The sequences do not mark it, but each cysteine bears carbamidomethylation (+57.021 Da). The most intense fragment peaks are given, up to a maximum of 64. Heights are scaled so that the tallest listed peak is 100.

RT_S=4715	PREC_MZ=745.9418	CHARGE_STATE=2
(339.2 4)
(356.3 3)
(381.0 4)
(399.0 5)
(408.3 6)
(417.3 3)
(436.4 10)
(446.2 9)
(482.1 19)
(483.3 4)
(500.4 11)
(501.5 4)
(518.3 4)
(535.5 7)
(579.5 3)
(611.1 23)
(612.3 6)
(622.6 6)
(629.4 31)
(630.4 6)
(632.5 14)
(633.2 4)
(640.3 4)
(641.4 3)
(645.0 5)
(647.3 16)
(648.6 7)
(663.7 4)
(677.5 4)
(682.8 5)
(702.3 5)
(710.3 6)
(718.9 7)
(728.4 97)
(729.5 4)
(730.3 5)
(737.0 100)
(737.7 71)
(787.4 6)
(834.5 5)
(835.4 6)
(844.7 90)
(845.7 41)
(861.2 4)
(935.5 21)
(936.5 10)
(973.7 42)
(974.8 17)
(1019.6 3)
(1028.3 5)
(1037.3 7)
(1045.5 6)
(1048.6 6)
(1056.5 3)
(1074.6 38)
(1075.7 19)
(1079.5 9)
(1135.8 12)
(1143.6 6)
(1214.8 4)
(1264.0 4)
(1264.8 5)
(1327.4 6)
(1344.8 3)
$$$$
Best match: ESSLTEPVIVGLLK[Label:13C(6)] (85%)
Modifications: a heavy SILAC label on K14 | Monoisotopic mass: 1489.8699 Da | Bonds covered: 6 of 13 | Protein: Serine/threonine-protein phosphatase 2A 56 kDa regulatory subunit (Ppp2r5d, Q7TNL5) | Position in protein: 347-360 | Order not fixed by the main ion series: E1-L4, P7-V8, G11-K14
Fragment matches: 417.3 b4, 436.4 y4, 500.4 b5-H2O, 501.5 b5-H2O 13C, 518.3 b5, 535.5 y5, 629.4 b6-H2O, 647.3 b6, 648.6 y6, 737.0 precursor-H2O++, 844.7 y8, 845.7 y8 13C, 973.7 y9, 974.8 y9 13C, 1074.6 y10, 1075.7 y10 13C, 1344.8 y13-NH3

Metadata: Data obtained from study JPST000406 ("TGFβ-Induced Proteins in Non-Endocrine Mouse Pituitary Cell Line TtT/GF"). The sample derives from Mus musculus. Enzyme used for proteolysis: trypsin. Measurements were performed with LTQ Orbitrap as the instrument. Fragment m/z values are accurate only to about 0.5.